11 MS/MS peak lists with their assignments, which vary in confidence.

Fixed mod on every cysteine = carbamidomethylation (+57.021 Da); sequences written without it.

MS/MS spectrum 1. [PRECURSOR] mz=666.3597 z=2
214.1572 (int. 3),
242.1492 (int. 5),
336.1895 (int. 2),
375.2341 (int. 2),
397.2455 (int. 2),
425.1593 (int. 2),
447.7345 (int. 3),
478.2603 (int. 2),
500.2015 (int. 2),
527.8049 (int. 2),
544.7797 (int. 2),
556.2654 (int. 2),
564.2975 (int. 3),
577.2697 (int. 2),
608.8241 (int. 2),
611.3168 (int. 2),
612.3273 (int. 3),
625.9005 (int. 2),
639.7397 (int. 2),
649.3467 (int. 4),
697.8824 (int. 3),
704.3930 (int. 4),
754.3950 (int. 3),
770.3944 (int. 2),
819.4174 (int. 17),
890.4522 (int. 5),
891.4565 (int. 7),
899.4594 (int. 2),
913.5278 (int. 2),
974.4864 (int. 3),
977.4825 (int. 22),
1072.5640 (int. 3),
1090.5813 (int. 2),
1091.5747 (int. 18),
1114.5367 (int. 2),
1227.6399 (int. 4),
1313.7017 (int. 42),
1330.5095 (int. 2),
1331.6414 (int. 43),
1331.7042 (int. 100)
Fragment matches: precursor 1331.70; y8 977.48; y6 819.42; b2 242.15; y7 890.45; y5 704.39; a2 214.16; y9-H2O 1072.56; y3 375.23; y9 1090.58
Assignment: QILSADDK(+86.04)TVR, 0.90
Modifications: hydroxyisobutyrylation on K8; Chemical formula: C56H98N16O21; Theoretical neutral mass: 1330.7092 Da; Bonds covered: 6 of 10; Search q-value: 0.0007; Protein match: Serine-threonine kinase receptor-associated protein (Strap, Q9Z1Z2); Order not fixed by the main ion series: Q1-I2, D7-K8, T9-R11

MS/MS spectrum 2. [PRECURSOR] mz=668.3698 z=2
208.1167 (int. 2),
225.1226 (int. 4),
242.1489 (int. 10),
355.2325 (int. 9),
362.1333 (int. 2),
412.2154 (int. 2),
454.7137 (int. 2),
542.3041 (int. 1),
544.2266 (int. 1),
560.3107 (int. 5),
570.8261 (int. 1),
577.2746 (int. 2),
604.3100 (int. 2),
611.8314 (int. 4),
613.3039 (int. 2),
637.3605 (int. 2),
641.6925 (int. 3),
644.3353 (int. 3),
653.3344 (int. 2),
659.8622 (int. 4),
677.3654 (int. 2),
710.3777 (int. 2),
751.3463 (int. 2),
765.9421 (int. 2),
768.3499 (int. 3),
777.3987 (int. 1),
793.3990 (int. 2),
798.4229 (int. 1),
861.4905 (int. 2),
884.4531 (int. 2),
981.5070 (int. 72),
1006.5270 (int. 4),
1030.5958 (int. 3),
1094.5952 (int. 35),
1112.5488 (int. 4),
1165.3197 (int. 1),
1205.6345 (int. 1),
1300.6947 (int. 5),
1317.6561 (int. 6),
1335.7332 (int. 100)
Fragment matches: precursor 1335.73; y7 981.51; y8 1094.60; b2 242.15; b3 355.23; y9++ 611.83; b2-NH3 225.12; precursor-NH3++ 659.86; y8-CH4SO 1030.60; y6 884.45; y9-NH3 1205.63
Assignment: LQLPNM(+15.99)K(+86.04)YVK, 0.30 / LQLPNM(+15.99)KYVK(+86.04), 0.10 / other, 0.60
The fragments leave the site open.

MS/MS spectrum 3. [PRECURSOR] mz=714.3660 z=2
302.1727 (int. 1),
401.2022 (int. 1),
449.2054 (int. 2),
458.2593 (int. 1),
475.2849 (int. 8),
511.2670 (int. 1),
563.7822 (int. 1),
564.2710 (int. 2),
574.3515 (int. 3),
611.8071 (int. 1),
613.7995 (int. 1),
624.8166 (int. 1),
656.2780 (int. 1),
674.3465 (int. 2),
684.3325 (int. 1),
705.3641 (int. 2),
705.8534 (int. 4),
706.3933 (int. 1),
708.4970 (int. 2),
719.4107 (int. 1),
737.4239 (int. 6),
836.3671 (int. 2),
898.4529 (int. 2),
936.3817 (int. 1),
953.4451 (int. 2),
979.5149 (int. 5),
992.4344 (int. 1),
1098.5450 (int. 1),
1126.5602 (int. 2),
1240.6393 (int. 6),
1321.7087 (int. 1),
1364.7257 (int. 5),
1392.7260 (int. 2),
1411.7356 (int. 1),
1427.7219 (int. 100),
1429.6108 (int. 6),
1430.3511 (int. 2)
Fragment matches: precursor 1427.72; y3 475.28; y5 737.42; y7 979.51; precursor-NH3++ 705.85; y4 574.35; y8 1126.56; precursor-H2O++ 705.36; b8 953.45; b7-H2O 836.37; b4 449.21; y3-NH3 458.26; y8++ 563.78; b3 302.17; y9-NH3++ 611.81
Assignment: TSLM(+15.99)NQYVNK(+86.04)K, 0.90
Modifications: oxidation on M4 and hydroxyisobutyrylation on K10; Chemical formula: C61H102N16O21S; Theoretical neutral mass: 1426.7126 Da; Bonds covered: 5 of 10; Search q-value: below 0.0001; Protein match: Ras-related protein Rab-7a (Rab7a, P51150); Order not fixed by the main ion series: T1-L3, N5-Q6, N9-K11

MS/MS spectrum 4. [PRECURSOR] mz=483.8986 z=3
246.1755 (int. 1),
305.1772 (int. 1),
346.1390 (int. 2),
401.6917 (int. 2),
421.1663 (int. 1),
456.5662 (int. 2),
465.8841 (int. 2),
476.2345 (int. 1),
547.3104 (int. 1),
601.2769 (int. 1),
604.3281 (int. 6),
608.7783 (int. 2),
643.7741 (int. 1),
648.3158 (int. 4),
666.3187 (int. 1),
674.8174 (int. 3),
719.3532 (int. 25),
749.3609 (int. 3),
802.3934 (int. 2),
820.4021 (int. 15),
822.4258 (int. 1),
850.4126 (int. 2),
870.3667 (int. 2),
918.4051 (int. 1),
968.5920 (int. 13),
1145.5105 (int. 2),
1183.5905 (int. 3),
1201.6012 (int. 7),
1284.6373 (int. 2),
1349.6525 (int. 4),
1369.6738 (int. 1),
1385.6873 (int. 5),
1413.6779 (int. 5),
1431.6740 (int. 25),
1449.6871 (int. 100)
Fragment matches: precursor 1449.69; y10 1201.60; y6 648.32; y7 749.36; y10-H2O 1183.59; y11++ 674.82; b9 1145.51; y8 850.41; y11-CH4SO 1284.64; b10++ 608.78; b6++ 401.69; y3 305.18; y11-NH3++ 666.32; b11-NH3++ 643.77
Assignment: TM(+15.99)K(+86.04)HTTDLDASK, 0.40 / other, 0.60

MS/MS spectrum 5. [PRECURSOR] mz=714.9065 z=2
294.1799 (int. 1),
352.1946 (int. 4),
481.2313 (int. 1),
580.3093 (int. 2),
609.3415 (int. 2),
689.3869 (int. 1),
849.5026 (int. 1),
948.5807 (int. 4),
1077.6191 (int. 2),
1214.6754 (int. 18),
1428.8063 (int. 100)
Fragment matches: precursor 1428.81; y9 1214.68; y7 948.58; b3 352.19; y8 1077.62; b5 580.31; y6 849.50; b4 481.23; y2 294.18
Assignment: TLHEVLEK(+86.04)VFK, 0.85 / other, 0.15
Modifications: hydroxyisobutyrylation on K8; Chemical formula: C67H109N15O19; Theoretical neutral mass: 1427.8024 Da; Bonds covered: 5 of 10; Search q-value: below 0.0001; Protein match: Maturin (Mturn, Q8CGA4); Order not fixed by the main ion series: T1-L2, L6-V9, F10-K11

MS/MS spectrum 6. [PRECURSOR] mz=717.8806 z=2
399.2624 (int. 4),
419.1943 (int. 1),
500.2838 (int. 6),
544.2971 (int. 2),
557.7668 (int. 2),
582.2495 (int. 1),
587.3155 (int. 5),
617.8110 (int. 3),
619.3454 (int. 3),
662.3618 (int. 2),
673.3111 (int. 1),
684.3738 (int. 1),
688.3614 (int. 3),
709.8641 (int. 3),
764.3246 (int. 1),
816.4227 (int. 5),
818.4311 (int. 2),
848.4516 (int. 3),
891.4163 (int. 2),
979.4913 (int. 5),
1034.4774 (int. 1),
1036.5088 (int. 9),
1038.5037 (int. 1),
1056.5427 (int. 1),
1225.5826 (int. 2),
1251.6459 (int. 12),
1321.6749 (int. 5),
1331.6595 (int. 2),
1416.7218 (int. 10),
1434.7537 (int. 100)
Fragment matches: precursor 1434.75; y9 1036.51; y4 500.28; y5 587.32; y8 979.49; y11 1321.67; y7 816.42; b3 399.26; y6 688.36; b7 848.45; b5 619.35
Assignment: IAK(+86.04)GYQTSPDLR, 0.90
Modifications: hydroxyisobutyrylation on K3; Chemical formula: C63H103N17O21; Theoretical neutral mass: 1433.7514 Da; Bonds covered: 7 of 11; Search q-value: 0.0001; Protein match: Dedicator of cytokinesis protein 7 (Dock7, Q8R1A4); Order not fixed by the main ion series: A2-K3, P9-R12

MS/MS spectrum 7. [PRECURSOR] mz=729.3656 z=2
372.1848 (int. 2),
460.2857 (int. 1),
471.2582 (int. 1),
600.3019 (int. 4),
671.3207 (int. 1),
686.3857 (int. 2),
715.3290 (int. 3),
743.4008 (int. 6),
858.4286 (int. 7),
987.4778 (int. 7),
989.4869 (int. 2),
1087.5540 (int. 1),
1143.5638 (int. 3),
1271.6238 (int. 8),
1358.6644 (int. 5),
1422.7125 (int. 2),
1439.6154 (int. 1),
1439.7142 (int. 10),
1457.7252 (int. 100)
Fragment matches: precursor 1457.73; y11 1271.62; y7 858.43; y8 987.48; y6 743.40; y12 1358.66; b6 600.30; y10 1143.56; b7 715.33; y5 686.39; b4 372.18; y12-NH3++ 671.32; y3 460.29; b5 471.26
Assignment: VSQGVEDGPEAK(+86.04)R, 0.90
Modifications: hydroxyisobutyrylation on K12; Chemical formula: C60H100N18O24; Theoretical neutral mass: 1456.7158 Da; Bonds covered: 9 of 12; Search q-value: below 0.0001; Protein match: SUMO-activating enzyme subunit 1 (Sae1, Q9R1T2); Order not fixed by the main ion series: P9-E10, A11-R13

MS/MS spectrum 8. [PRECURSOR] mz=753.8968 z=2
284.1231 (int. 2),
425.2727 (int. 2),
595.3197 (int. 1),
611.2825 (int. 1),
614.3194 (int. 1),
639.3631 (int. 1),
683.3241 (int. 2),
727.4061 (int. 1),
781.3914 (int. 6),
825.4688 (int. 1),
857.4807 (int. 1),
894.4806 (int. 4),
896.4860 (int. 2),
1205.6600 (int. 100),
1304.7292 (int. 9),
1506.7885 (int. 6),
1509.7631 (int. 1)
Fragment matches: y10 1205.66; y11 1304.73; y7 781.39; precursor 1506.79; y8 894.48; b3-H2O 284.12; internal-PK(+86.04)L 425.27; b7 825.47; y5 611.28
Assignment: DSVPK(+86.04)LVADFMAK, 0.90
Modifications: hydroxyisobutyrylation on K5; Chemical formula: C68H111N15O21S; Theoretical neutral mass: 1505.7800 Da; Bonds covered: 6 of 12; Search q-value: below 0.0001; Protein match: Alcohol dehydrogenase 1 (Adh1, P00329); Order not fixed by the main ion series: D1-S2, P4-K5, D9-K13

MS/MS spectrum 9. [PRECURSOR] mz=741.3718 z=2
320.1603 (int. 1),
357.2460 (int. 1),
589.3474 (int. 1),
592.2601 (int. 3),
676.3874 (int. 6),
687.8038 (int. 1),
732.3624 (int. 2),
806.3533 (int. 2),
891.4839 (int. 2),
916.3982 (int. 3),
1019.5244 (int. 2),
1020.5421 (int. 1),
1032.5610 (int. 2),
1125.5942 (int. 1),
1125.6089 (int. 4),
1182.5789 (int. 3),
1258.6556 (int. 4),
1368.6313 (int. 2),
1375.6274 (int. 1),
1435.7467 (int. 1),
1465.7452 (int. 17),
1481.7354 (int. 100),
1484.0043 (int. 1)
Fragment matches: precursor 1481.74; y5 676.39; y9 1182.58; b5 592.26; precursor-H2O++ 732.36; y11 1368.63; y8 1019.52; b7 806.35; y4 589.35
Assignment: LGEYEDVSK(+86.04)VEK, 0.35 / other, 0.65

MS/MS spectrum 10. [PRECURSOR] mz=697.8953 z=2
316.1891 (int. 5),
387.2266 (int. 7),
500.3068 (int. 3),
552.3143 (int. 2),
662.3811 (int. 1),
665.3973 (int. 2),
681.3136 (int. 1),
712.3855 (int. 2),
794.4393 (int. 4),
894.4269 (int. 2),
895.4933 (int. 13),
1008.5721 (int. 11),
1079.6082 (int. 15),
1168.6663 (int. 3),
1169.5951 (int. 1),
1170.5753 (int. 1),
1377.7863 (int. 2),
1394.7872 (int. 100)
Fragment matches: precursor 1394.79; y9 1079.61; y7 895.49; y8 1008.57; b3 387.23; b2 316.19; y6 794.44; b4 500.31; y4 552.31; y5 665.40; b6-H2O 712.39
Assignment: TK(+86.04)AITEIYLTR, 0.90
Modifications: hydroxyisobutyrylation on K2; Chemical formula: C63H107N15O20; Theoretical neutral mass: 1393.7817 Da; Bonds covered: 6 of 10; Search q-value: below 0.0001; Order not fixed by the main ion series: T1-K2, Y8-R11

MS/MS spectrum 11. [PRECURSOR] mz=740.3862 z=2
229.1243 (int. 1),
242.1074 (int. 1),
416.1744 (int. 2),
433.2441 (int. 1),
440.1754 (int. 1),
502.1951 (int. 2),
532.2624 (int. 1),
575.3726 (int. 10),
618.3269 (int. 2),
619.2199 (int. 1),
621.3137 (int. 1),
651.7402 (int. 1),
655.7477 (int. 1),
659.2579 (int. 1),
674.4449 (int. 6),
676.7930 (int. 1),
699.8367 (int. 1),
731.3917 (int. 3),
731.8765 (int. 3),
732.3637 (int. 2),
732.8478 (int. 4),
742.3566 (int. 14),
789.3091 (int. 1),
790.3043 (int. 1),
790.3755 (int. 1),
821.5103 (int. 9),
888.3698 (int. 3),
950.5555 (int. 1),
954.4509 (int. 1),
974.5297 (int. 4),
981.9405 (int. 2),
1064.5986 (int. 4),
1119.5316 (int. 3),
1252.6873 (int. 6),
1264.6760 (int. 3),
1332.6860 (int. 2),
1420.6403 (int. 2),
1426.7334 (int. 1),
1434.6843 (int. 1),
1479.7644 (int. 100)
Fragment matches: precursor 1479.76; y4 575.37; y6 821.51; y5 674.44; y8 1064.60; y10 1264.68; b8-NH3 888.37; b10 1119.53; precursor-NH3++ 731.88; b4 416.17; b7-NH3 789.31; b6 659.26; y7 950.56
Assignment: TNAENEFVTIK(+86.04)K, 0.75 / TNAENEFVTIKK(+86.04), 0.15
The fragments leave the site open.

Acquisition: Organism: Mus musculus. The study asks whether protein lactylation drives the transition from acute kidney injury to chronic kidney disease in mice. Severe and moderate ischemic AKI models (35 or 25 min bilateral renal ischemia) were compared, and the lactylome of kidney tissue was profiled over time after injury. Enzymatic digestion was performed using trypsin. The spectra were recorded on timsTOF Pro. Peaks come from MaxQuant's processed lists, in which most multiply charged fragments are given as 1+.